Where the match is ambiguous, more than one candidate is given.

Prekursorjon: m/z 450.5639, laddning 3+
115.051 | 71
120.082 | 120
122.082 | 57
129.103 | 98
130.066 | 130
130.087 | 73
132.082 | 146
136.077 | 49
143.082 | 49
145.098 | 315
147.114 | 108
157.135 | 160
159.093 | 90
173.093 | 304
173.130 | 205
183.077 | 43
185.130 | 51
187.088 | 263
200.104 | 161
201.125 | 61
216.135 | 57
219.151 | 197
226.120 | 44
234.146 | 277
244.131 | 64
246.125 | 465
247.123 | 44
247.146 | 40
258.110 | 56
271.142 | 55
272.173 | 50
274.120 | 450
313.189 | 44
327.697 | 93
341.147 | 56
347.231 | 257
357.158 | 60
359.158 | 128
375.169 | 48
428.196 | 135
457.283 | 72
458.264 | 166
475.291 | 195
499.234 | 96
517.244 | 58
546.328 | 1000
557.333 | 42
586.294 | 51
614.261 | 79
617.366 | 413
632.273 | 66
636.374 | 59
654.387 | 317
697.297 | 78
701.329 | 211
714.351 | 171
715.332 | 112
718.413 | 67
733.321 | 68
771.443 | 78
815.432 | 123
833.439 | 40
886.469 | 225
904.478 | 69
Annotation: y1 +K 147.11, y2 +S 234.15, y3 +I 347.23, y4 +Q 475.29, y5 +A 546.33, y6 +A 617.37, y7 +T 718.41, y8 +D 833.44, y9 +A 904.48, b2 +SW 274.12, b3 +T 375.17, b5 +AA 517.24, b6 +D 632.27, b7 +T 733.32, y1-18 129.10, y1-17 130.09, y2-18 216.14, y4-18 457.28, y4-17 458.26, y8-18 815.43, y9-18 886.47, b3-18 357.16, b4-18 428.20, b5-18 499.23, b6-18 614.26, a2 246.13, int AA 143.08, int TA-28 145.10, int TA 173.09, int IS-28 173.13, int AQ 200.10, int IS 201.13, int TAA-18 226.12, int TAA 244.13, int AAD 258.11, int AAQ 271.14, int AQI 313.19, int TAAD 359.16, immonium W 159.09
Candidates, best first:
1) SWTAADTAAQISK	0.99
Calculated mass: 1348.6623 Da | Error: +5.6 ppm | Share of listed intensity explained: 70% | Bond coverage: 11 of 12 | Protein match: HLA class I histocompatibility antigen, alpha chain G (HLA-G, P17693) | Residues: 156-168 | Taxon: Homo sapiens | Precursor neutral mass: 1348.670 Da | Order not fixed by the main ion series: S1-W2

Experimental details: The specimen is from Homo sapiens. The digest was prepared with trypsin. Dissociation method: HCD.